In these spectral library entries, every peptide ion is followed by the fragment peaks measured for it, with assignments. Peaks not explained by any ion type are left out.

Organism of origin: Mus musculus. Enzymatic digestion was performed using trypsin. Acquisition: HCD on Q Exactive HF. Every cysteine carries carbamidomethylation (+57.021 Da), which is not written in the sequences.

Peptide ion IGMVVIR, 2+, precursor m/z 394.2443
143.117 75 a2
158.091 135 y1-NH3
171.112 125 b2
175.118 536 y1
271.176 187 y2-NH3
288.136 156 int(GMV)
288.201 131 y2
302.151 41 b3
369.257 34 y3-H2O
370.244 71 y3-NH3
387.204 64 int(GMVV)
387.269 251 y3
486.339 300 y4
617.378 223 y5
674.399 999 y6
Conf.: firm, 99%